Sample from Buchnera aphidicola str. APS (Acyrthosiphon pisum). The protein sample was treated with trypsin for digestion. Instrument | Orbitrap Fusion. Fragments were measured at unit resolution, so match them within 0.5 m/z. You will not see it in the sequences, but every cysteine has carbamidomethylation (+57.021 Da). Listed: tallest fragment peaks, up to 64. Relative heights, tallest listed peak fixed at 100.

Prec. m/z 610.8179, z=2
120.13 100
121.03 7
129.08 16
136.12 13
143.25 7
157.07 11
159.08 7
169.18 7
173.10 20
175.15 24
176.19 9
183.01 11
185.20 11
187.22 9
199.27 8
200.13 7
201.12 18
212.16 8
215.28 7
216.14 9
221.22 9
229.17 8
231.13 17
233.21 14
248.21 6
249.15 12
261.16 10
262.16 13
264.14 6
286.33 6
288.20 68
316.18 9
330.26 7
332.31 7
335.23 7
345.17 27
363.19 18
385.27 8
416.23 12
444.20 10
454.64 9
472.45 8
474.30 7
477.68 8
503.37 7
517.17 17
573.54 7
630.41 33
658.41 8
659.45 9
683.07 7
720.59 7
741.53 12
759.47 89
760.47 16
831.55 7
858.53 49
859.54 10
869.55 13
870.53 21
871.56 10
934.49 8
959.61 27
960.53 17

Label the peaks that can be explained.
175.15 is y1 +R, 288.20 is y2 +I, 517.17 is y4 +ND, 630.41 is y5 +L, 759.47 is y6 +E, 858.53 is y7 +V, 959.61 is y8 +T, 262.16 is b3 +GGF, 363.19 is b4 +T, 157.07 is y1-H2O, 385.27 is y3-H2O, 345.17 is b4-H2O, 444.20 is b5-H2O, 335.23 is a4, 120.13 is F immonium, 760.47 is y6 13C, 859.54 is y7 13C, 960.53 is y8 13C

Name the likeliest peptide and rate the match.
GGFTVELNDIR (99%)